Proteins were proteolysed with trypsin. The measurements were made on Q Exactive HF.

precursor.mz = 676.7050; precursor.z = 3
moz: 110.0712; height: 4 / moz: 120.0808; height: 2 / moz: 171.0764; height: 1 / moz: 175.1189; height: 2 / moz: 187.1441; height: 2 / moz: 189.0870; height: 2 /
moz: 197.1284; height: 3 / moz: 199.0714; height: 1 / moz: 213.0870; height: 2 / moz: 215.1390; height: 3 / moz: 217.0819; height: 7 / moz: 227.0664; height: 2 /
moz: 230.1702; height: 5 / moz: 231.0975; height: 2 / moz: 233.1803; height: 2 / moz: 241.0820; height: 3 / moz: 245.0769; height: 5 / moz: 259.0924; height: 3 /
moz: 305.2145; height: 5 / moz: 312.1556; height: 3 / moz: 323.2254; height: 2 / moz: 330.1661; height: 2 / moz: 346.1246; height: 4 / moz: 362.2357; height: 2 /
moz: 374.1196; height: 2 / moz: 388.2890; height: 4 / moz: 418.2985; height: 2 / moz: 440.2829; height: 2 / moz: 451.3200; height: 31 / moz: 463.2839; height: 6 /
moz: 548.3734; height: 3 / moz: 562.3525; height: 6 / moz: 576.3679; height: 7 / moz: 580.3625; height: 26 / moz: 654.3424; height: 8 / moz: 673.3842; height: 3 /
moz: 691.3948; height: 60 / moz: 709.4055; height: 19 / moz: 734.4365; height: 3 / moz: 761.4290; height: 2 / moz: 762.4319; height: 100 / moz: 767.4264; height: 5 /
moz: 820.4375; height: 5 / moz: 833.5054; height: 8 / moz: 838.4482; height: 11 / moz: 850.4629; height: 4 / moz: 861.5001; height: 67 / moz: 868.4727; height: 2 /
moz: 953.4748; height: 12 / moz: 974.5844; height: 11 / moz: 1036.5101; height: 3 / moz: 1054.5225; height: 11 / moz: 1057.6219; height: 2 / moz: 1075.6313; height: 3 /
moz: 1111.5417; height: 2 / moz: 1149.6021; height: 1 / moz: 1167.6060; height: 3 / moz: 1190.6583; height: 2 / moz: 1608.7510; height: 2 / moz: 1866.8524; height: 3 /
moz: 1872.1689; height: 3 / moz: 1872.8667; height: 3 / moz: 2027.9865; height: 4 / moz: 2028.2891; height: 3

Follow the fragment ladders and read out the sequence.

The precursor at m/z 676.7050, charge 3+, has a neutral mass of 2027.093 Da.

The y ions, taken from the C-terminus, build up from water plus a proton (19.018):
y1 451.3200: +432.3022 = K(+304.21)
y2 580.3625: +129.0425 = E
y3 709.4055: +129.0430 = E
y4 838.4482: +129.0427 = E
y5 953.4748: +115.0266 = D
y6 1054.5225: +101.0477 = T
y7 1167.6060: +113.0835 = L/I
Whole peptide (MH+) minus the last y ion: 860.49 = a stretch that the mass alone does not identify

b ladder as read from the N-terminus, with a proton (1.007) as the base:
b1 362.2357: +361.2284 = G with the terminal +304.21
b2 463.2839: +101.0482 = T
b3 576.3679: +113.0840 = L/I
b4 691.3948: +115.0269 = D
b5 762.4319: +71.0371 = A
b6 861.5001: +99.0682 = V
b7 974.5844: +113.0843 = L/I
b8 1075.6313: +101.0469 = T
b9 1190.6583: +115.0270 = D

The sequence assigned to this spectrum is [+304.2071]-GTLDAVLTDEEEK[+304.2071], and its computed mass is 2027.092 Da. Telling L from I takes more than these masses.

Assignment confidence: confident
Ion assignments: 451.3200 (y1); 580.3625 (y2); 709.4055 (y3); 838.4482 (y4); 953.4748 (y5); 1054.5225 (y6); 1167.6060 (y7); 362.2357 (b1); 463.2839 (b2); 576.3679 (b3); 691.3948 (b4); 762.4319 (b5); 861.5001 (b6); 974.5844 (b7); 1075.6313 (b8); 1190.6583 (b9); 562.3525 (y2-H2O); 820.4375 (y4-H2O); 1036.5101 (y6-H2O); 1149.6021 (y7-H2O); 673.3842 (b4-H2O); 1057.6219 (b8-H2O); 548.3734 (a3); 734.4365 (a5); 833.5054 (a6); 187.1441 (int(TL-CO)); 189.0870 (int(TD-CO)); 197.1284 (int(TL-H2O)); 199.0714 (int(TD-H2O)); 215.1390 (int(TL)); 217.0819 (int(TD)); 227.0664 (int(DE-H2O)); 231.0975 (int(EE-CO)); 241.0820 (int(EE-H2O)); 245.0769 (int(DE)); 259.0924 (int(EE)); 312.1556 (int(TLD-H2O)); 330.1661 (int(TLD)); 346.1246 (int(TDE)); 374.1196 (int(DEE)); 305.2145 (whole tag)